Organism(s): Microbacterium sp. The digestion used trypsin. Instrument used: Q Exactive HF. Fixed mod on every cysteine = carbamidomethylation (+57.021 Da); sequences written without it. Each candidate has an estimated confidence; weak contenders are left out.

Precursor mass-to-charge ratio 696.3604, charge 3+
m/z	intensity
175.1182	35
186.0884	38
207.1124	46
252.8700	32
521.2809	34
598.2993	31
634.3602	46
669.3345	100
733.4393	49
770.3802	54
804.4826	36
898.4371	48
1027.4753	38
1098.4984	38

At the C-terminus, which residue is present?
Arginine, i.e. R.

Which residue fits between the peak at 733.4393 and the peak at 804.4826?
The spacing comes out at 71.0433. That corresponds to alanine (A), residue mass 71.0371.

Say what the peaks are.
175.1182 (y1 +R), 598.2993 (y4 +EFF), 669.3345 (y5 +A), 770.3802 (y6 +T), 898.4371 (y7 +Q), 1027.4753 (y8 +E), 521.2809 (b5), 634.3602 (b6 +I), 733.4393 (b7 +V), 804.4826 (b8 +A), 186.0884 (internal-GQ)

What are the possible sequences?
  ALHAQIVAGQAEQTAEFFR [99%]

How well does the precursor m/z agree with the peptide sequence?
That is an error of -0.1 ppm, since the calculated m/z is 696.3605.

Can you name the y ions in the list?
y1, y4, y5, y6, y7 and y8.